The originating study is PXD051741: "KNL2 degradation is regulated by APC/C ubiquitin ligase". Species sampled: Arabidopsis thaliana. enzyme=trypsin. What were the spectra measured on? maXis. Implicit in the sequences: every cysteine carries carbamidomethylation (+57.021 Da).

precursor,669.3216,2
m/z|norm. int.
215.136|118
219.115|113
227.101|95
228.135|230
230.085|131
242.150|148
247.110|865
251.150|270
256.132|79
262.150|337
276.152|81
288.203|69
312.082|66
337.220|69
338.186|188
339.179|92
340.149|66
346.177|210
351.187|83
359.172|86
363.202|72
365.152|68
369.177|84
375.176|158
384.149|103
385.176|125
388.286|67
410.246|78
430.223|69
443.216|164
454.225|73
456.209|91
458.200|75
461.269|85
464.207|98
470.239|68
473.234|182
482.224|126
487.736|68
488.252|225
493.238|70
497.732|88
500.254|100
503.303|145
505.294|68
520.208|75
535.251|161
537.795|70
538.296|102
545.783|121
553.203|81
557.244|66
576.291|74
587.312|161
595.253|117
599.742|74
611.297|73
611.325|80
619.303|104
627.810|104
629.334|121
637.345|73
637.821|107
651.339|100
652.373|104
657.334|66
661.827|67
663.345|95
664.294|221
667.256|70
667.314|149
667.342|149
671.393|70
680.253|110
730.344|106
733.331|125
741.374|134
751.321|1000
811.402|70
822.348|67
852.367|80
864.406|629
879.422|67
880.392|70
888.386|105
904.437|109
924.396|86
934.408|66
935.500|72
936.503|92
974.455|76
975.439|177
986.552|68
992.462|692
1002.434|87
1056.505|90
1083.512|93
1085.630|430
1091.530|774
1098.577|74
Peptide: VM[+15.9949]VQISEASDSR (confidence 0.99)
Chemical formula: C53H92N16O22S
Calculated mass: 1336.6293 Da
Precursor mass error: -0.5 ppm
Explained intensity: 42%
Bond coverage: 8 of 11
Observed mass: 1336.629 Da
Peptide ends: one end was not made by the enzyme
Residues the ladder does not order: V1-M2, S9-D10, S11-R12
Explained peaks: 219.115 -> a_2, 247.110 -> b_2, 262.150 -> y_2, 346.177 -> b_3, 359.172 -> y_3-H2O, 464.207 -> y_4, 487.736 -> y_9-H2O^2, 488.252 -> internal-M[+15.9949]VQI, 535.251 -> y_5, 587.312 -> b_5, 657.334 -> b_6-NH3, 664.294 -> y_6, 751.321 -> y_7, 864.406 -> y_8, 974.455 -> y_9-H2O, 975.439 -> y_9-NH3, 992.462 -> y_9, 1091.530 -> y_10